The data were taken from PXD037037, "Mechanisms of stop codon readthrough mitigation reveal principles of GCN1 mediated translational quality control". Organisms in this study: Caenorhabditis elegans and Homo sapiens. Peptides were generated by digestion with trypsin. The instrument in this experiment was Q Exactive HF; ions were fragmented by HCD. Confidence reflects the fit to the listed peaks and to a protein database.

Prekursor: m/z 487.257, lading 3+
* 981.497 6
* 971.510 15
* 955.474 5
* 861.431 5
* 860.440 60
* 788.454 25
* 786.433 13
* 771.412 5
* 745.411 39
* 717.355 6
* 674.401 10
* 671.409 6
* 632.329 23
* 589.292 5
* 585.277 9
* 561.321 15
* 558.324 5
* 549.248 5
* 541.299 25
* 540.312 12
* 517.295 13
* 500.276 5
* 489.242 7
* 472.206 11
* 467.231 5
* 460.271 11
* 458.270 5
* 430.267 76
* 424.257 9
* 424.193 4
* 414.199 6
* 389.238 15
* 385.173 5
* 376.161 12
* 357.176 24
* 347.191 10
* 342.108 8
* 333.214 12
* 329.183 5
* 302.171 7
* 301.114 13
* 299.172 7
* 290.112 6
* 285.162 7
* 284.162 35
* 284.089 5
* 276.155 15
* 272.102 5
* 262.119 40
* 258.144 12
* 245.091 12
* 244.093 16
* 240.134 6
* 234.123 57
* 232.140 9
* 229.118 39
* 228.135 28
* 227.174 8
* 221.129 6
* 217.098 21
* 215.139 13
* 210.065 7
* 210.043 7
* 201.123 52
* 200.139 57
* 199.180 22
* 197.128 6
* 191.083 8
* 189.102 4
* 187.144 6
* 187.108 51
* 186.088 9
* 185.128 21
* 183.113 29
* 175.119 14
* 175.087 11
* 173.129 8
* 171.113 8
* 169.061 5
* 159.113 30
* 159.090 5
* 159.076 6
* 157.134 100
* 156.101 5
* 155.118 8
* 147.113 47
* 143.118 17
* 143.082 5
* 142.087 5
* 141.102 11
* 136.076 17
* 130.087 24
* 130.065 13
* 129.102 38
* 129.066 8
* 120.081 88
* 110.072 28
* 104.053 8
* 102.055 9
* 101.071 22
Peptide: NFNIGQDIQPK[+58.0055]K
Conf.: 75%
Fragment matches: [(120.081, "F immonium"), (430.267, "y3"), (234.123, "a2"), (147.113, "y1"), (262.119, "b2"), (129.102, "y1-H2O"), (541.299, "y4-NH3"), (130.087, "y1-NH3"), (357.176, "internal-QDI"), (101.071, "Q immonium"), (971.510, "y8"), (301.114, "internal-GQD"), (786.433, "y6"), (245.091, "b2-NH3"), (376.161, "b3"), (540.312, "y4-H2O"), (333.214, "y2"), (299.172, "internal-IGQ"), (489.242, "b4"), (671.409, "y5"), (414.199, "internal-IGQD"), (558.324, "y4")]